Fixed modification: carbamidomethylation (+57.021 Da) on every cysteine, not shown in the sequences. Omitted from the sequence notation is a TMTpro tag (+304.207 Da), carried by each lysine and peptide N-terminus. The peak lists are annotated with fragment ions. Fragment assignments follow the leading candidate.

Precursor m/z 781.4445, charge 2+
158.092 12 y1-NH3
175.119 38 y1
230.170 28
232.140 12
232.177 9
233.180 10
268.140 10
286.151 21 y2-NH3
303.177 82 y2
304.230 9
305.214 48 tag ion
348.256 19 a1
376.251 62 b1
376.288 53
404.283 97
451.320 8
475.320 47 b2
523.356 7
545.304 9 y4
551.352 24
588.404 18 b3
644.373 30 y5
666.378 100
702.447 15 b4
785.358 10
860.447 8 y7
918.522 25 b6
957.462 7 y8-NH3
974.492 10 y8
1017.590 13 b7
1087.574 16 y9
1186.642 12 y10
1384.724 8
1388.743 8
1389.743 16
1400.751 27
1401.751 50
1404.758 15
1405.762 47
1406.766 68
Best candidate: AVLNSEVLEQR, secure
Theoretical neutral mass: 1560.8796 Da; Precursor error: -3.3 ppm; Share of listed intensity explained: 44%; Cleavages seen: 8 of 10; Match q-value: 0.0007; Neutral mass: 1560.874 Da; Order not shown by the fragments: S5-E6, L8-E9

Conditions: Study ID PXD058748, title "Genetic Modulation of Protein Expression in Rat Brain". The biological source of the sample is Rattus norvegicus. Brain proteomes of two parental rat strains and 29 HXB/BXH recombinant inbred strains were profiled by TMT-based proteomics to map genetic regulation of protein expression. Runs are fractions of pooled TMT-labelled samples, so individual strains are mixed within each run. Digestion: trypsin. Instrument used: Orbitrap Fusion. Fragmentation used: HCD.